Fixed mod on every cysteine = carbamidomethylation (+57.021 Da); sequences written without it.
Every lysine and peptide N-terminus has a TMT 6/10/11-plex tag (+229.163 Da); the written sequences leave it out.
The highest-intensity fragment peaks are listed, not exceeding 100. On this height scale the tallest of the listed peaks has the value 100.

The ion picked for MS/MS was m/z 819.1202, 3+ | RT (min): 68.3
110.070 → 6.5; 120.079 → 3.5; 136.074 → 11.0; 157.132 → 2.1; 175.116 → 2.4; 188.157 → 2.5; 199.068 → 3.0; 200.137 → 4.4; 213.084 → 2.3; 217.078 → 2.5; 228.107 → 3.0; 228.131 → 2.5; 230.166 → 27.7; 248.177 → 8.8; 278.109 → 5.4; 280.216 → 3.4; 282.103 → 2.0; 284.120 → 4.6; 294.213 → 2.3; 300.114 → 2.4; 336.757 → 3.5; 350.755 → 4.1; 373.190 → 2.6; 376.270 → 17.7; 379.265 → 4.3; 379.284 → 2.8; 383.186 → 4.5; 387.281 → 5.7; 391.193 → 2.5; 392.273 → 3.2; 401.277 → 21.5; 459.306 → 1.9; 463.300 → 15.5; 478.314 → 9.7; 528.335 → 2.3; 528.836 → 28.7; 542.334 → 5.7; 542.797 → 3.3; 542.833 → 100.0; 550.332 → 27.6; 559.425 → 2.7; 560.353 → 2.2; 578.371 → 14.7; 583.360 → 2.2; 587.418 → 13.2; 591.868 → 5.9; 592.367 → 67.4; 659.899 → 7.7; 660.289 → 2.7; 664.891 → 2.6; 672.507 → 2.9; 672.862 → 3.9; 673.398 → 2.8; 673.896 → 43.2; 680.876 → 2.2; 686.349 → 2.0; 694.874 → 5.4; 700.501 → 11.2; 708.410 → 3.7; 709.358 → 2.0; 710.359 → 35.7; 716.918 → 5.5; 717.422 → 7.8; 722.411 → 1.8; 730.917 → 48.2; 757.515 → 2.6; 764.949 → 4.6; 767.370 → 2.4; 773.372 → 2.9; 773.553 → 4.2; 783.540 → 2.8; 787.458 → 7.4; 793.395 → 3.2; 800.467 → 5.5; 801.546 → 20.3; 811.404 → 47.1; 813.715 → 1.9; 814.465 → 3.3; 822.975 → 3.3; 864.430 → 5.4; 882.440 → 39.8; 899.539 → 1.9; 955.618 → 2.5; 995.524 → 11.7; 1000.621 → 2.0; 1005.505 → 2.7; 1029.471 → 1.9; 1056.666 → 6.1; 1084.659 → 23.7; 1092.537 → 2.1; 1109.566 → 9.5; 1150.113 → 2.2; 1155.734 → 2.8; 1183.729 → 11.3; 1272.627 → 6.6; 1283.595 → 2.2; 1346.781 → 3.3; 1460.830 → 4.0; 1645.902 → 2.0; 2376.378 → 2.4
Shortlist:
- KLTPGEVYNLATCSSK: firm
Mods: only the fixed ones
Molecular formula: C100[13C]12H186N23[15N]3O32S
Theoretical neutral mass: 2454.3761 Da
Intensity explained: 78%
Backbone bonds with an ion: 14 of 15
Neutral mass: 2454.339 Da
Matched peaks: {"136.074": "Imm-Y", "200.137": "int(NL-CO)", "228.131": "int(NL)", "230.166": "cleaved tag", "278.109": "int(YN)", "284.120": "int(PGE)", "294.213": "b1²⁺", "350.755": "b2²⁺", "376.270": "y1", "383.186": "int(PGEV)", "391.193": "int(YNL)", "392.273": "b3-H2O²⁺", "401.277": "b3²⁺", "463.300": "y2", "478.314": "b5²⁺", "542.833": "b6²⁺", "550.332": "y3", "559.425": "a1", "583.360": "b7-H2O²⁺", "587.418": "b1", "592.367": "b7²⁺", "660.289": "int(PGEVYN)", "664.891": "b8-H2O²⁺", "672.507": "a2", "673.896": "b8²⁺", "686.349": "y10²⁺", "700.501": "b2", "710.359": "y4", "722.411": "b9-NH3²⁺", "730.917": "b9²⁺", "773.553": "a3", "783.540": "b3-H2O", "787.458": "b10²⁺", "793.395": "y5-H2O", "801.546": "b3", "811.404": "y5", "814.465": "b11-NH3²⁺", "822.975": "b11²⁺", "864.430": "y6-H2O", "882.440": "y6", "955.618": "b5", "995.524": "y7", "1056.666": "a6", "1084.659": "b6", "1092.537": "y8-NH3", "1109.566": "y8", "1155.734": "a7", "1183.729": "b7", "1272.627": "y9", "1346.781": "b8", "1460.830": "b9"}

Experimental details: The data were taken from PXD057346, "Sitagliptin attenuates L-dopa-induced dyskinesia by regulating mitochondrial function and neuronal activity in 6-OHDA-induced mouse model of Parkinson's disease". Sample origin: Mus musculus. The sample: run type: fraction series; material: striatum; mixed conditions: vehicle + L-dopa and sitagliptin + L-dopa; fraction: fraction 01. Digested with trypsin. Measured on Orbitrap Exploris 240 (HCD).